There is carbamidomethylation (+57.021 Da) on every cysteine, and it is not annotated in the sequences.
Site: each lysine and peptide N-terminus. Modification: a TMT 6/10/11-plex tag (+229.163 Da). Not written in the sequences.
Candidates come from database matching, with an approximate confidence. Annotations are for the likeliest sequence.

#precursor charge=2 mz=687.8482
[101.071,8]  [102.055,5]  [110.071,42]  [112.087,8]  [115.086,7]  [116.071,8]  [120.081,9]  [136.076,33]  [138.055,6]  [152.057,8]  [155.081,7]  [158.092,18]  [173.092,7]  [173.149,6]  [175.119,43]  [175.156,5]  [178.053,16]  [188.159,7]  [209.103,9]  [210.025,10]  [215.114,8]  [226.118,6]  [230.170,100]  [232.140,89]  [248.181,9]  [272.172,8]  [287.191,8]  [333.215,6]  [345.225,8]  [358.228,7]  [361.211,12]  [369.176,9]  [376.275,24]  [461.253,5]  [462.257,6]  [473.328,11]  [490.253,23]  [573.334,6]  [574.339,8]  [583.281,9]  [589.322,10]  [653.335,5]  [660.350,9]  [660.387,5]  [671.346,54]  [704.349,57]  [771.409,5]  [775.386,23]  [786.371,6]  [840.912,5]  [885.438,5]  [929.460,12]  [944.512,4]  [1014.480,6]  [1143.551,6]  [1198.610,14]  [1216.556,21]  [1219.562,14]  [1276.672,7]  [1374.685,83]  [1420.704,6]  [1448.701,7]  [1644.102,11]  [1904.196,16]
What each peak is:
mz,ion
175.119,y1 +R
232.140,y2 +G
671.346,y7
786.371,y8 +D
885.438,y9 +V
1014.480,y10 +E
361.211,b1 +M
490.253,b2 +E
589.322,b3 +V
704.349,b4 +D
775.386,b5 +A
929.460,b7 +PG
1143.551,b9 +VD
158.092,y1-NH3
215.114,y2-NH3
583.281,y6-NH3
653.335,y7-H2O
333.215,a1
462.257,a2
1374.685,prec
226.118,internal-APG
369.176,internal-PGVD
102.055,imm. E
112.087,imm. R-NH3
230.170,cleaved tag
Plausible peptides:
#1 MEVDAPGVDGR | 99%
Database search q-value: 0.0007 | Taxon: Homo sapiens | Measured neutral mass: 1373.682 Da

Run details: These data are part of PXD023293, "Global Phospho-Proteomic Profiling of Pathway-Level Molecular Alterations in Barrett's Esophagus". Derived from Homo sapiens. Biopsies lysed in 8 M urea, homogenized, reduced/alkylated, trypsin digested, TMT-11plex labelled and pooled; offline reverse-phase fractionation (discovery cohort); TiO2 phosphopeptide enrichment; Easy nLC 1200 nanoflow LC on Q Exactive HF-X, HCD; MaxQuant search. The sample: material: esophageal biopsy; multiplexed: Barrett's esophagus, paired adjacent normal and non-Barrett's control biopsies. The protease here was trypsin. The peptides were measured on Q Exactive HF-X. Fragment m/z values are singly charged equivalents where a charge could be assigned, and as recorded otherwise.